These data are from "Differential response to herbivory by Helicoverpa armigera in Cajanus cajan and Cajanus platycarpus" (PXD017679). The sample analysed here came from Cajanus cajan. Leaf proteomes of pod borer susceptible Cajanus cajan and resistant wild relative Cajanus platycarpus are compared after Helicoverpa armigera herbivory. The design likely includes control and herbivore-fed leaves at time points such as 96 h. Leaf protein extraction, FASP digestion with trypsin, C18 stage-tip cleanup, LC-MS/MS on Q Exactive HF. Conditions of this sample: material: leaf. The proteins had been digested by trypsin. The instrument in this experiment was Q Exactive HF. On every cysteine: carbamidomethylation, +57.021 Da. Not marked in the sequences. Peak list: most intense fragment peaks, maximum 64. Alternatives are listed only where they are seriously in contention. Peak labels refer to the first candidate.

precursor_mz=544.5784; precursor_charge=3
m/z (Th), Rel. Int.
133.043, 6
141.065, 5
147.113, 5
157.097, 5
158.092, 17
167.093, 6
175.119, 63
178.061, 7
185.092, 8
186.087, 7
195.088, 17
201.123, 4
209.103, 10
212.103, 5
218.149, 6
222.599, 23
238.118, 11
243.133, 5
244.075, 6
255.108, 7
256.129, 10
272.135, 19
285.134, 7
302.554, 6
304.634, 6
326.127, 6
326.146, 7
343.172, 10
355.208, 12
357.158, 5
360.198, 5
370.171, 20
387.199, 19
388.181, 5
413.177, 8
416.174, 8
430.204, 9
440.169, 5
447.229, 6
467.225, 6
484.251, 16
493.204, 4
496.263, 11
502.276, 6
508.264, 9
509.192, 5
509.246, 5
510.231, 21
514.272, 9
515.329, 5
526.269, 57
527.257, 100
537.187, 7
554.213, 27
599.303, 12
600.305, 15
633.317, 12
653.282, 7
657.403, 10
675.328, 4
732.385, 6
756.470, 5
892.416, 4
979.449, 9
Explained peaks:
y1 147.113
y2 218.149
y3 355.208
y4 502.276
y5 633.317
y6 732.385
y7 892.416
y8 979.449
b2 195.088
b3 326.127
b4 440.169
b5 554.213
b6 653.282
y2-NH3 201.123
b5-NH3 537.187
a2 167.093
immonium C(cam) 133.043
Peptide call: GHMNNVSCVMFHAK
Assignment confidence: 0.99
Other candidates: none
PTMs: only the fixed ones | Theoretical neutral mass: 1630.7167 Da | Explained intensity: 19% | Measured neutral mass: 1630.713 Da | Residues whose order the peaks leave open: G1-H2